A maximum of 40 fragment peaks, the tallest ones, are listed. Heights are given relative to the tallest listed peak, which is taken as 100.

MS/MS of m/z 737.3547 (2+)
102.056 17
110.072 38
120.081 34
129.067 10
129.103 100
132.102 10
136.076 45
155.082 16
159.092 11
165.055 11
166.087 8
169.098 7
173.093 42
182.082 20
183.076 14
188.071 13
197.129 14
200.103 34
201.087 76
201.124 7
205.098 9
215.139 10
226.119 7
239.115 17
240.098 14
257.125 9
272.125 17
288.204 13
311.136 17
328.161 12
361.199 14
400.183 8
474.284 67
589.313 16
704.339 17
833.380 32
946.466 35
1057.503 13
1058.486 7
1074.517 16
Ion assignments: 205.098: y1; 361.199: y2; 474.284: y3; 589.313: y4; 704.339: y5; 833.380: y6; 946.466: y7; 1074.517: y8; 201.087: b2; 272.125: b3; 400.183: b4; 1057.503: y8-NH3; 183.076: b2-H2O; 173.093: a2; 200.103: int AQ; 257.125: int QQ; 328.161: int AQQ; 102.056: imm(E); 159.092: imm(W)
Likeliest peptide: AEAQQLEDDLRW (prob. 99%)
Formula: C63H96N18O23
Error: +3.6 ppm
Intensity explained: 52%
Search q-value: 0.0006
Source protein: Corrinoid adenosyltransferase (yvqK, A0A0K2GBC6)
Location: 59-70

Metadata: Species: Nitrospira moscoviensis. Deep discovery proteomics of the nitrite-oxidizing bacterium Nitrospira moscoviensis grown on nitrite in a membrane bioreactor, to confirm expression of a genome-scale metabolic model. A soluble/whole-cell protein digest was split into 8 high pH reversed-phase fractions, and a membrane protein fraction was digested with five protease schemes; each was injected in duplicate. Recorded for this sample: strain: M-1; genome: NZ_CP011801.1; material: cells; medium: NOB mineral salts medium with nitrite; setting: membrane bioreactor, steady state; extract: membrane protein fraction (DDM solubilised). Cleavage enzyme: chymotrypsin. Acquired on Q Exactive.